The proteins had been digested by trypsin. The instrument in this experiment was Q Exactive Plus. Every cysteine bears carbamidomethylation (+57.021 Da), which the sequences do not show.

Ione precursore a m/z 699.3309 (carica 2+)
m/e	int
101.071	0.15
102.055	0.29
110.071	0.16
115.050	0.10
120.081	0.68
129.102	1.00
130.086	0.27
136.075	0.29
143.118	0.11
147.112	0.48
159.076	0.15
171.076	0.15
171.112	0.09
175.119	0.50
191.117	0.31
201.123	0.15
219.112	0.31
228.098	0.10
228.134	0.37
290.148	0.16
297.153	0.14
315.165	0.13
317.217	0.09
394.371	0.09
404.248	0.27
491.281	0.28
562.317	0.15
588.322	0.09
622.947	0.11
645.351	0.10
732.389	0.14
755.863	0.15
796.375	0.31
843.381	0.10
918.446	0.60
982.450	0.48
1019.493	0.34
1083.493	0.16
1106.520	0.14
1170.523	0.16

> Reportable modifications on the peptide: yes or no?
Yes, specifically oxidation on M9.

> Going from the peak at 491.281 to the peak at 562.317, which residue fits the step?
The spacing comes out at 71.036. That corresponds to alanine (A), residue mass 71.037.

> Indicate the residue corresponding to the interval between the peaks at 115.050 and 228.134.
Between the peaks lies a gap of 113.084, matching leucine or isoleucine (L/I), for which the residue mass is 113.084.

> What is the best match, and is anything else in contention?
GGLSTGESM(ox)ASSAVK
Confidence: 0.99

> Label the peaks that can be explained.
E immonium = 102.06, b2 = 115.05, y1-H2O = 129.10, y1-NH3 = 130.09, y1 = 147.11, b3 = 228.13, b4-H2O = 297.15, b4 = 315.17, y3 = 317.22, y4 = 404.25, y5 = 491.28, y6 = 562.32, y7-CH4SO = 645.35, y8-CH4SO = 732.39, y8 = 796.38, b10-CH4SO = 843.38, y10-CH4SO = 918.45, y10 = 982.45, y11-CH4SO = 1019.49, y11 = 1083.49, y12-CH4SO = 1106.52, y12 = 1170.52

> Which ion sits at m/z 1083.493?
The identity of the m/z 1083.493 peak is y11: the last 11 residues (TGESMASSAVK), charge 1+.

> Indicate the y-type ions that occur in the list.
y1, y3, y4, y5, y6, y8, y10, y11 and y12.

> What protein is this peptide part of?
Pyruvate kinase (PK4, Q2TSW7), residues 393 to 407.